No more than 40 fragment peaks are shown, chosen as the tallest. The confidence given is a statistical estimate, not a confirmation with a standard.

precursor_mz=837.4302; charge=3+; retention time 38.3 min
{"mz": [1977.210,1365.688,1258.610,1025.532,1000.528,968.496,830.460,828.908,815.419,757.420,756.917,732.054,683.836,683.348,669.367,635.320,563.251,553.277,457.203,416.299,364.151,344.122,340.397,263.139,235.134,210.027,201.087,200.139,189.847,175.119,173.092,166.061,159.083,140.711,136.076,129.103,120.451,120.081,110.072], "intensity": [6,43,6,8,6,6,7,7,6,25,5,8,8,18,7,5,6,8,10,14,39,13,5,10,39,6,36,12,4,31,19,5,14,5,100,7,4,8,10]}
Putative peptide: AEYVIDNNLLPHMGVSPEDRIK [probable, 90%]
Modified residues: none
Chemical formula: C110H176N30O35S
Precursor error: +2.1 ppm
Matched intensity: 63%
Bonds covered: 6 of 21
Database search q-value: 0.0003
From protein: DNA-directed RNA polymerase subunit beta (PF1564, Q8U0M3)
Residues: 291-312
Measured neutral mass: 2509.269 Da
Fragment annotation:
110.072 immonium H
129.103 y1-H2O+
136.076 immonium Y
173.092 a2+
200.139 y3-NH3++
201.087 b2+
263.139 internal YV
344.122 internal DNN
364.151 b3+
416.299 y3+
457.203 internal IDNN
683.348 y12++
757.420 y6+
1000.528 y9+
1365.688 y12+

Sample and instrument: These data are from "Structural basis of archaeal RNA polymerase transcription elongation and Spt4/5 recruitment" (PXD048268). The material is from Pyrococcus furiosus. Conditions of this sample: material: His-tag affinity eluate from cell lysate; genotype: His-tagged rpoD (RNA polymerase subunit D); treatment: pulldown bait: His-tagged RNA polymerase; time: 12 hours growth; medium: half-strength SME with yeast extract, peptone, pyruvate; setting: 95 °C, anaerobic. enzyme=trypsin. Instrument used: Q Exactive HF.